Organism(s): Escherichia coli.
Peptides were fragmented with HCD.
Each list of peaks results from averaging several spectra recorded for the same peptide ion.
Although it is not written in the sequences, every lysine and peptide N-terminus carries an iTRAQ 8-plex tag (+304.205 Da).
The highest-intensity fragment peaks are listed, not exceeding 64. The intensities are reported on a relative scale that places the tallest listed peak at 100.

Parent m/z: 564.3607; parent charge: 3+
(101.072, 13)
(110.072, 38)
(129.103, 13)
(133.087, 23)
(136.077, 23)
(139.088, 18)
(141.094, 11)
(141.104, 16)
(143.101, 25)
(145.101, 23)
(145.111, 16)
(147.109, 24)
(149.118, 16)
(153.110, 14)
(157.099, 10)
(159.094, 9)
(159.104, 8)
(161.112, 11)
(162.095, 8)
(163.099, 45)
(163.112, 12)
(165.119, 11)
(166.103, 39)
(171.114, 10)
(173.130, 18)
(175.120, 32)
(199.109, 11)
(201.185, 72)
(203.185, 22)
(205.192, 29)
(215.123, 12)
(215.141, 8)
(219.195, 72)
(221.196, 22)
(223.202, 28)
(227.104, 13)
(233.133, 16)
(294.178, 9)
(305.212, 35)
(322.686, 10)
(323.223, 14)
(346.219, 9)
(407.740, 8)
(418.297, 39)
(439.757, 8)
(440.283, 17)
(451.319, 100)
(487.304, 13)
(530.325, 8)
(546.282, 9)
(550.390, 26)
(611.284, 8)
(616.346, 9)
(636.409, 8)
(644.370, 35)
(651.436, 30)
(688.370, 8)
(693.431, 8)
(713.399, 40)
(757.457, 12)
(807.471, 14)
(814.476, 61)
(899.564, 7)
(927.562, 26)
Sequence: PQGGIGLLTVK, 99%
Modified residues: only the fixed ones
Intensity explained: 27%
Residues the ladder does not order: P1-Q2
Labelled peaks:
451.319: y1
814.476: b6
644.370: b4
305.212: cleaved tag
651.436: y3
927.562: b7
550.390: y2
101.072: Imm-Q
757.457: b5
636.409: y10-H2O 2+
530.325: b2
899.564: a7